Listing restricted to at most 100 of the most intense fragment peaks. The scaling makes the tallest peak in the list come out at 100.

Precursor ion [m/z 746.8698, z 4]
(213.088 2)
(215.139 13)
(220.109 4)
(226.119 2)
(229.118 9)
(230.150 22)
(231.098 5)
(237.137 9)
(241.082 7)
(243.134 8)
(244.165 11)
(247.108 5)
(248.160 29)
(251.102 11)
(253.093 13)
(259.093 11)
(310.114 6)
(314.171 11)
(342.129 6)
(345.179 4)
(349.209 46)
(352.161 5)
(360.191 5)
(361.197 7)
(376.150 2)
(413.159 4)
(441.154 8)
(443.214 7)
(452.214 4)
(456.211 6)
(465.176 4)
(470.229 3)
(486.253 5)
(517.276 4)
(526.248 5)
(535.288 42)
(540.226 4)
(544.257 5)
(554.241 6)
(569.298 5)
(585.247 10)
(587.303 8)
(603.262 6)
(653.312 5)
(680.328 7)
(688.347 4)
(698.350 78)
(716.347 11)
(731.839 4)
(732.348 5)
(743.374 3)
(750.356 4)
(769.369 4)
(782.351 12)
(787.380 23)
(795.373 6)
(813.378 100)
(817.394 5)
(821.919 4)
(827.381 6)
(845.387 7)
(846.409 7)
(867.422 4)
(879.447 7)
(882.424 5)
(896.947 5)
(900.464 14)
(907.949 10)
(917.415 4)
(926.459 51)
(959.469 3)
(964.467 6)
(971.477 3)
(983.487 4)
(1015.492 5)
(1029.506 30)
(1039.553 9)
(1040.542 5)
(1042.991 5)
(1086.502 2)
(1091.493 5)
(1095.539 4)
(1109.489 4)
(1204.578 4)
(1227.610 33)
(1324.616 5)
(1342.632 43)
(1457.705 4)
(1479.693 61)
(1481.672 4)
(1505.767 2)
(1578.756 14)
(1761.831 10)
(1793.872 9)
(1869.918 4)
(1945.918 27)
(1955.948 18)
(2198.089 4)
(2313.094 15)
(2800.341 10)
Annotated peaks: 213.09 = internal ET-H2O, 215.14 = internal TI, 229.12 = internal DL, 230.15 = y(2)-H2O, 231.10 = internal ET, 237.14 = internal VH, 241.08 = internal EE-H2O, 243.13 = internal LE, 248.16 = y(2), 253.09 = internal HN[Deamidated], 259.09 = internal EE, 310.11 = internal HN[Deamidated]G, 314.17 = b(3), 345.18 = internal TKD, 349.21 = y(3), 352.16 = internal VHN[Deamidated], 441.15 = internal HN[Deamidated]GM, 443.21 = b(4), 465.18 = internal DYW, 486.25 = internal KDLE, 517.28 = y(4)-H2O, 526.25 = b(5)-H2O, 535.29 = y(4), 544.26 = b(5), 680.33 = y(5)-H2O, 698.35 = y(5), 731.84 = y(12)-NH3^2+, 732.35 = y(12)-NH3^2+ isotope, 769.37 = b(7)-H2O, 787.38 = b(7), 795.37 = y(6)-H2O, 813.38 = y(6), 817.39 = b(21)^3+, 821.92 = b(14)^2+, 879.45 = b(15)^2+, 896.95 = y(15)^2+, 900.46 = b(8), 907.95 = b(16)^2+, 926.46 = y(7), 964.47 = b(17)-H2O^2+, 1029.51 = b(9), 1039.55 = y(8), 1042.99 = y(17)^2+, 1227.61 = y(10), 1324.62 = y(11)-H2O, 1342.63 = y(11), 1479.69 = y(12), 1505.77 = b(13), 1578.76 = y(13), 1945.92 = b(17), 1955.95 = y(16), 2198.09 = y(18), 2313.09 = y(19), 2800.34 = y(23)
Best hit: ALEETKDLEYTIVHN[Deamidated]GMLLDYWTTK
Reliability: 99%
Next best: none
Elemental formula: C135H206N30O44S; Theoretical neutral mass: 2983.4525 Da; Bonds covered: 21 of 24; From protein: NmrA-like domain-containing protein (BJF96_g10301, A0AA44W7I1); Position in protein: 128-152; Organism: Verticillium dahliae; Measured neutral mass: 2983.450 Da

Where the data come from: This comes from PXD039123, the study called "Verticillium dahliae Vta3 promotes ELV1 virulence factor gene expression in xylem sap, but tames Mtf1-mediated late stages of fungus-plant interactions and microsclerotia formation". Species: Verticillium dahliae JR2. Enzyme: trypsin. Data were collected on Q Exactive HF. Multiply charged fragments may be listed at their singly charged m/z, since the data were charge-deconvoluted.